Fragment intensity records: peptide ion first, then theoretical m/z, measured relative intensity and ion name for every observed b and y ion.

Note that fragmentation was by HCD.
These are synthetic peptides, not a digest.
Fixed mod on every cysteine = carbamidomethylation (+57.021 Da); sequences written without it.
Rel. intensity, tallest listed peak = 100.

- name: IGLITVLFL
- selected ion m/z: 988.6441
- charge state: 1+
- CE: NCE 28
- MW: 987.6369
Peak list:
597.397; 100 (b6)
284.197; 47 (b3)
397.281; 25 (b4)
710.481; 25 (b7)
498.329; 19 (b5)
279.170; 17 (y2)
857.549; 17 (b8)

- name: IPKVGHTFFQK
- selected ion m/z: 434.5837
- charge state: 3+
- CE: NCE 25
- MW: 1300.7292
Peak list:
594.830; 100 (y10++)
546.303; 20 (y9++)
963.505; 7 (y8)
670.356; 6 (y5)
147.113; 5 (y1)
482.256; 5 (y8++)
569.308; 5 (y4)
864.436; 5 (y7)
211.144; 3 (b2)
422.240; 3 (y3)
578.319; 2 (b10++)
275.171; 1 (y2)
335.682; 1 (y5++)
807.415; 1 (y6)

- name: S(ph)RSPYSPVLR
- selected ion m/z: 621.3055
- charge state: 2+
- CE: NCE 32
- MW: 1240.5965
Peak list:
537.806; 100 (y9++)
831.472; 63 (y7)
175.119; 62 (y1)
918.504; 61 (y8)
571.356; 17 (y5)
416.240; 16 (y7++)
484.324; 13 (y4)
734.420; 10 (y6)
288.203; 6 (y2)
324.107; 6 (b2)
411.139; 4 (b3)
954.408; 4 (b8)

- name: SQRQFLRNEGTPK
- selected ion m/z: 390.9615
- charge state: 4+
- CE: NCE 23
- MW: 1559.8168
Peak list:
449.249; 100 (y11+++)
491.936; 68 (y12+++)
457.756; 53 (y8++)
244.166; 37 (y2)
531.291; 34 (y9++)
608.813; 22 (b10++)
401.214; 16 (y7++)
387.204; 14 (b9+++)
500.258; 11 (b4)
216.098; 10 (b2)
372.199; 9 (b3)
659.337; 8 (b11++)
147.113; 7 (y1)
458.759; 7 (b7++)
515.781; 7 (b8++)
580.302; 7 (b9++)
595.320; 6 (y10++)
250.632; 5 (b4++)
345.213; 5 (y3)
402.235; 5 (y4)
186.603; 3 (b3++)
354.529; 3 (y9+++)
647.326; 3 (b5)
122.586; 2 (y2++)
324.167; 2 (b5++)
406.211; 2 (b10+++)
439.893; 2 (b11+++)

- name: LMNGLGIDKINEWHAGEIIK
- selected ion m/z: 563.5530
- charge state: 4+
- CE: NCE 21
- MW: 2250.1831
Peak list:
669.693; 100 (y18+++)
713.374; 26 (y19+++)
245.132; 12 (b2)
631.679; 9 (y17+++)
477.264; 3 (y8++)
574.977; 3 (y15+++)
861.962; 3 (y15++)

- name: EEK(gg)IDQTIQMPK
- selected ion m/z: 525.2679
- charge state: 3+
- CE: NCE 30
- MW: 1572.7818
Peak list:
244.166; 100 (y2)
717.396; 82 (y6)
616.349; 80 (y5)
503.265; 73 (y4)
375.206; 40 (y3)
147.113; 24 (y1)
845.455; 12 (y7)
960.482; 11 (y8)
188.107; 10 (y3++)
259.092; 10 (b2)
501.230; 10 (b3)
658.356; 9 (y10++)
958.448; 5 (b7)
1073.566; 5 (y9)
252.136; 4 (y4++)
308.678; 4 (y5++)
359.202; 3 (y6++)

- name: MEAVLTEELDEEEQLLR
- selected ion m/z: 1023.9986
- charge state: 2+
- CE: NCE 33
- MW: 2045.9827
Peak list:
332.127; 100 (b3)
1503.717; 66 (y12)
261.090; 52 (b2)
1616.801; 41 (y13)
1031.500; 36 (y8)
1273.627; 33 (y10)
1402.670; 33 (y11)
1144.584; 31 (y9)
431.196; 25 (b4)
916.473; 25 (y7)
175.119; 17 (y1)
787.431; 11 (y6)
529.346; 10 (y4)
658.388; 10 (y5)
288.203; 9 (y2)
401.287; 7 (y3)
544.280; 4 (b5)
1715.870; 4 (y14)
1786.907; 3 (y15)
645.328; 2 (b6)
774.370; 2 (b7)
903.413; 2 (b8)

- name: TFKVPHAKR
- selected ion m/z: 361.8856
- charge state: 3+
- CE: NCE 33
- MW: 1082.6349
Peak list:
608.363; 100 (y5)
175.119; 48 (y1)
304.685; 45 (y5++)
374.251; 32 (y3)
256.159; 28 (y4++)
511.310; 22 (y4)
707.431; 12 (y6)
303.214; 8 (y2)
354.219; 8 (y6++)
418.267; 4 (y7++)
249.123; 2 (b2)

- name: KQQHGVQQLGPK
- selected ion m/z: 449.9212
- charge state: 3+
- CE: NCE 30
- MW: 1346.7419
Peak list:
670.388; 100 (y6)
301.187; 53 (y3)
147.113; 48 (y1)
826.478; 48 (y8)
244.166; 42 (y2)
290.154; 39 (b5++)
601.325; 39 (b11++)
482.272; 37 (y9++)
769.457; 34 (y7)
414.271; 33 (y4)
542.330; 31 (y5)
385.219; 27 (b3)
261.643; 20 (b4++)
467.746; 11 (b8++)
579.300; 11 (b5)
403.717; 9 (b7++)
552.799; 9 (b10++)
522.278; 8 (b4)

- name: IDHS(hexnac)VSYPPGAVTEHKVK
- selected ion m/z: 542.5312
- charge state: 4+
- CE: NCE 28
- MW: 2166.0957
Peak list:
581.833; 100 (y11++)
1065.605; 39 (y10)
741.425; 21 (y6)
533.306; 19 (y10++)
366.177; 13 (b3)
968.552; 12 (y9)
706.880; 9 (y13++)
840.494; 9 (y7)
147.113; 8 (y1)
420.751; 6 (y7++)
511.335; 6 (y4)
756.414; 6 (y14++)
246.181; 5 (y2)
663.364; 5 (y12++)
911.531; 5 (y8)
1162.658; 5 (y11)
371.216; 4 (y6++)
374.276; 3 (y3)
388.224; 3 (y11+++)
456.269; 3 (y8++)
229.118; 1 (b2)
640.378; 1 (y5)
901.470; 1 (y15++)

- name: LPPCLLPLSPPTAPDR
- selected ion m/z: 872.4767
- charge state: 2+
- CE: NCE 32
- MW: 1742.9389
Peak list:
1050.558; 100 (y10)
815.935; 88 (y15++)
1533.809; 38 (y14)
581.312; 37 (b5)
694.396; 21 (b6)
1163.642; 19 (y11)
468.228; 18 (b4)
753.389; 18 (y7)
211.144; 13 (b2)
175.119; 8 (y1)
840.421; 8 (y8)
1276.726; 7 (y12)
582.325; 6 (y11++)
387.199; 5 (y3)
767.408; 4 (y14++)
953.505; 4 (y9)
1436.757; 4 (y13)
308.197; 2 (b3)
656.336; 2 (y6)
791.448; 2 (b7)
458.236; 1 (y4)
991.565; 1 (b9)

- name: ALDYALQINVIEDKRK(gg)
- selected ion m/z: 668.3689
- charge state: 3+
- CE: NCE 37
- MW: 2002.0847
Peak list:
1115.617; 100 (y8)
902.505; 87 (y6)
545.352; 83 (y3)
185.128; 79 (b2)
300.155; 70 (b3)
1228.701; 62 (y9)
789.421; 49 (y5)
1001.574; 36 (y7)
463.219; 30 (b4)
660.379; 26 (y4)
735.425; 24 (y11++)
1356.759; 24 (y10)
614.854; 23 (y9++)
770.944; 18 (y12++)
558.312; 17 (y8++)
417.257; 15 (y2)
678.883; 15 (y10++)
909.989; 8 (y14++)
534.256; 7 (b5)
1469.844; 7 (y11)
451.756; 6 (y6++)
501.291; 6 (y7++)
852.476; 6 (y13++)
1101.594; 3 (b10)
261.156; 2 (y1)
395.214; 2 (y5++)
647.340; 2 (b6)
1540.881; 2 (y12)

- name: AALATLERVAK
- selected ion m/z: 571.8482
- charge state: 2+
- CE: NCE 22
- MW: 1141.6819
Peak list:
500.811; 100 (y9++)
816.494; 69 (y7)
887.531; 55 (y8)
256.166; 48 (b3)
996.584; 45 (b10)
444.269; 33 (y8++)
147.113; 31 (y1)
602.362; 31 (y5)
715.446; 30 (y6)
327.203; 27 (b4)
925.547; 26 (b9)
473.319; 25 (y4)
218.150; 24 (y2)
536.330; 20 (y10++)
428.250; 15 (b5)
413.743; 12 (b8++)
463.277; 10 (b9++)
670.377; 10 (b7)
1000.615; 9 (y9)
498.795; 8 (b10++)
826.478; 8 (b8)
317.218; 7 (y3)
408.751; 6 (y7++)
541.334; 5 (b6)